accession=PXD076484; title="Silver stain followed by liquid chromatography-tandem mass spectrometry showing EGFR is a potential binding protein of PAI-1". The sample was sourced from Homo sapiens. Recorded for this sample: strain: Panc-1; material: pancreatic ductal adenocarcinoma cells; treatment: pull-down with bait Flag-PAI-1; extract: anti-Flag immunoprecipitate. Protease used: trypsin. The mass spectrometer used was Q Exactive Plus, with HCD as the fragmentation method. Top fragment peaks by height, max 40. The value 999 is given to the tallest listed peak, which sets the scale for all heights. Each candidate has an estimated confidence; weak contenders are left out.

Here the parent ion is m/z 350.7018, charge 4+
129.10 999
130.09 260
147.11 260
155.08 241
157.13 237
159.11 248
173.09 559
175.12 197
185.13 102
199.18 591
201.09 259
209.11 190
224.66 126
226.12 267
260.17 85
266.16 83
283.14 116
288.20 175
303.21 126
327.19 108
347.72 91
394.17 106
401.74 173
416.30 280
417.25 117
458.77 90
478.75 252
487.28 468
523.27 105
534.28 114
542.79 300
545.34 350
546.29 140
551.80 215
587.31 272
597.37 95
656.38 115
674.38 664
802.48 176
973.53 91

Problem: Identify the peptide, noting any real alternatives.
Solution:
1) LIAEGNKEELRK (confidence 90%)

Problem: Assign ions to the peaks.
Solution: y1-H2O at 129.10 | y1-NH3 at 130.09 | y1 at 147.11 | internal IA-CO at 157.13 | internal AE-CO at 173.09 | internal IA at 185.13 | a2 at 199.18 | internal AE at 201.09 | y2 at 303.21 | y6^2 at 401.74 | y3 at 416.30 | y7^2 at 458.77 | y8^2 at 487.28 | y9-H2O^2 at 542.79 | y4 at 545.34 | y9^2 at 551.80 | y10^2 at 587.31 | y5-H2O at 656.38 | y5 at 674.38 | y6 at 802.48 | y8 at 973.53

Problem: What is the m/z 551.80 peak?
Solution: m/z 551.80 represents y9^2, namely the last 9 residues (EGNKEELRK), charge 2+.